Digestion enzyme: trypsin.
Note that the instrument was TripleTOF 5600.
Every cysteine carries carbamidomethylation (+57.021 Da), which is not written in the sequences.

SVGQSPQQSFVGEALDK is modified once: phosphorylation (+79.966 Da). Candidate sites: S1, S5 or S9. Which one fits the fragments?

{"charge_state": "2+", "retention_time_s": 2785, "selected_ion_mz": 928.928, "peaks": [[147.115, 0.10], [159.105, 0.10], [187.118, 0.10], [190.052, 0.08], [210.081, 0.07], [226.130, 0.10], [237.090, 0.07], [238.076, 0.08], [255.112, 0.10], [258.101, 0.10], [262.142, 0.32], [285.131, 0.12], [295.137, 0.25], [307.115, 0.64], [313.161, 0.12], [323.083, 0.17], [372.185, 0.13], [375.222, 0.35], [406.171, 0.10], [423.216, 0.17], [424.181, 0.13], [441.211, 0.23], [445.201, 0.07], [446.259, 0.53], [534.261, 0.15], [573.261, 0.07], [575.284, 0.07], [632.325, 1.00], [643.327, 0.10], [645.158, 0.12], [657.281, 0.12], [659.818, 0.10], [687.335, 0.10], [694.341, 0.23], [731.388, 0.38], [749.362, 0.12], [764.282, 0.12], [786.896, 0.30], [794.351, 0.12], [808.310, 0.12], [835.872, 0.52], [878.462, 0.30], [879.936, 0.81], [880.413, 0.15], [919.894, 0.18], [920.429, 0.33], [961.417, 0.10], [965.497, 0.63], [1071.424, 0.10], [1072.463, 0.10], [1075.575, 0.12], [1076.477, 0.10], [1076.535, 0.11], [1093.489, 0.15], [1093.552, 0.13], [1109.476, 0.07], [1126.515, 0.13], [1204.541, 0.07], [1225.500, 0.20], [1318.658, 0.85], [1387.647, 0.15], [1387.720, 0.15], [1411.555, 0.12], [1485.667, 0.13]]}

S5 fits b4 at 372.185, y15(2+) at 835.872 and y13 at 1485.667; the alternative, S1, fails to. S5 fits y9 at 965.497, y10 at 1093.552 and y12 at 1318.658; the alternative, S9, fails to. The modification is placed on S5, which gives SVGQS(+79.97)PQQSFVGEALDK.

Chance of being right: 0.99
Identified fragments:
147.12 y1
262.14 y2
372.19 b4
375.22 y3
441.21 b5-98
446.26 y4
632.33 y6
694.34 y13-98(2+)
731.39 y7
786.90 y15-98(2+)
835.87 y15(2+)
878.46 y8
879.94 precursor-98(2+)
920.43 precursor-17(2+)
965.50 y9
1076.54 y10-17
1093.55 y10
1318.66 y12
1485.67 y13